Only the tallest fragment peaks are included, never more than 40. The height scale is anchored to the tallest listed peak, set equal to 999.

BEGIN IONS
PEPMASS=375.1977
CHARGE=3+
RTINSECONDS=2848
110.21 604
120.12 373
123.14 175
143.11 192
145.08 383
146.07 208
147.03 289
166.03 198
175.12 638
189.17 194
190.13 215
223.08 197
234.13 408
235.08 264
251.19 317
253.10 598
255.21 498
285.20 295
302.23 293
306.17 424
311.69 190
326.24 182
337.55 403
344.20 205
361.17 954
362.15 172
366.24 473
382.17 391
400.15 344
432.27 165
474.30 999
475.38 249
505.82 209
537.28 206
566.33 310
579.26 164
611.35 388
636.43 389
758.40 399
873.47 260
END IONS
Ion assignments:
175.12	y1
361.17	y2
474.30	y3
611.35	y4
306.17	y4++
758.40	y5
873.47	y6
505.82	y7++
337.55	y7+++
251.19	b2
366.24	b3
382.17	b6++
255.21	b6+++
344.20	y2-NH3
223.08	a2
110.21	imm H
120.12	imm F
362.15	y2 iso1
Peptide: IHDFHIWR
Probability correct: 0.99
Modifications: none | Elemental formula: C54H74N16O11 | Intensity explained: 57% | Bonds covered: 7 of 7 | Residues the ladder does not order: none

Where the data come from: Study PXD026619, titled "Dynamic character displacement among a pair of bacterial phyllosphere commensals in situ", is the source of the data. Organisms in this study: Rhizobium sp. Leaf68 and Sphingomonas sp. Leaf257. The protease here was trypsin. These are HCD spectra acquired on Orbitrap Fusion. Fragments were measured at unit resolution, so match them within 0.5 m/z.